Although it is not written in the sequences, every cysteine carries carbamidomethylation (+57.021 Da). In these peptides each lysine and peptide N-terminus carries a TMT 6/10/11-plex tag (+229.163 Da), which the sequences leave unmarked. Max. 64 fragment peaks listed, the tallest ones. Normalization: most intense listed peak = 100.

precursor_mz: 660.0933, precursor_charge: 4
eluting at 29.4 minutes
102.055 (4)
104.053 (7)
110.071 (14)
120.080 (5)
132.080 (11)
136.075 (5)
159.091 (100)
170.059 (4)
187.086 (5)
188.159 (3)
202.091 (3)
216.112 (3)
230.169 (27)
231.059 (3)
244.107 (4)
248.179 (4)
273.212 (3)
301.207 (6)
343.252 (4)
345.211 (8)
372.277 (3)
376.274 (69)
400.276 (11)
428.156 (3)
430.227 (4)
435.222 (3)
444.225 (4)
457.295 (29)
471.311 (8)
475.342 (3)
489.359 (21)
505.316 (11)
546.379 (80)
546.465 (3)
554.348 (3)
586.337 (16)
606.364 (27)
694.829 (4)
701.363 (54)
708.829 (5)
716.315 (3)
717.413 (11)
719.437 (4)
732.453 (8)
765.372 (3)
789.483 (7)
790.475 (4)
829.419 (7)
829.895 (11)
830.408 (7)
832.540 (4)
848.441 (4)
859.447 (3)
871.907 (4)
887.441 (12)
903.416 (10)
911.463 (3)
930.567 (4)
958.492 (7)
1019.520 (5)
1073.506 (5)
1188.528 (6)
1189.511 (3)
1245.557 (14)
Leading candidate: INPYMSSPCHIEM(+15.99)ILTEK [very high, 99%]
PTMs: oxidation on M13; Elemental formula: C110[13C]8H191N25[15N]2O34S3; Mass error: +0.9 ppm; Share of listed intensity explained: 34%; Precursor neutral mass: 2636.344 Da; Stretches of unproven order: S6-H10
Identified fragments:
376.274  y1 +K
505.316  y2 +E
606.364  y3 +T
719.437  y4 +L
832.540  y5 +I
343.252  b1 +I
457.295  b2 +N
554.348  b3 +P
717.413  b4 +Y
848.441  b5 +M
708.829  b10^2
765.372  b11^2 +I
829.895  b12^2 +E
903.416  b13^2 +M(+15.99)
102.055  immonium E
104.053  immonium M
110.071  immonium H
136.075  immonium Y
230.169  whole tag

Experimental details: The sample is from Gallus gallus. The study examines how reticuloendotheliosis virus infection changes the proteome of the chicken bursa of Fabricius over time. Uninfected control chickens were compared with chickens 7, 14, 21 and 28 days after intraperitoneal infection, three chickens per group, using TMT labelling with all groups pooled in each multiplexed set. Protease used: trypsin. Run on Q Exactive Plus, fragmented with HCD.